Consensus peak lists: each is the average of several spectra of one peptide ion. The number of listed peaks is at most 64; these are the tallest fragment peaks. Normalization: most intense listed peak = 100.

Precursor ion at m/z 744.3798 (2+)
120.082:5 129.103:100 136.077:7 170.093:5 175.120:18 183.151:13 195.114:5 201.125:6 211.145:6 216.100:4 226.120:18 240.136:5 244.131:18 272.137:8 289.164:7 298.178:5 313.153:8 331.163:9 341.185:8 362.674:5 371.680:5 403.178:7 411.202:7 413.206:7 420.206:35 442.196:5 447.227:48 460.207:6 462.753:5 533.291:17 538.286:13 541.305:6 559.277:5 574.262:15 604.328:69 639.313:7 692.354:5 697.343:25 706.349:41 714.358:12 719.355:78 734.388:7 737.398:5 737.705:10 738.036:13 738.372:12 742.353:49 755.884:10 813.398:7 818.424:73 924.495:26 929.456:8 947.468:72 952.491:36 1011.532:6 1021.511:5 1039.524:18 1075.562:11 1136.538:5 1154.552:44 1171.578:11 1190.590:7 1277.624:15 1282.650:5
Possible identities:
1. PISDKEVDAIMNR (prob. 0.99)
PTMs: none
Chemical formula: C62H106N18O22S
Protein: Transcription termination/antitermination protein NusG (nusG, P0AFG0)
Taxon: Escherichia coli
Order not fixed by the main ion series: P1-I2
Annotation:
175.120: y1
183.151: a2
201.125: int. IS
211.145: b2
244.131: int. DK
272.137: y2-NH3
289.164: y2
298.178: b3
313.153: int. SDK-H2O
331.163: int. SDK
403.178: y3-NH3
413.206: b4
420.206: y3
460.207: int. SDKE
533.291: y4
538.286: y9²⁺
541.305: b5
604.328: y5
639.313: y11²⁺
719.355: y6
818.424: y7
929.456: y8-H2O
947.468: y8
1075.562: y9
1190.590: y10
1277.624: y11

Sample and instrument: The sample analysed here came from Escherichia coli. Method used for fragmentation: HCD.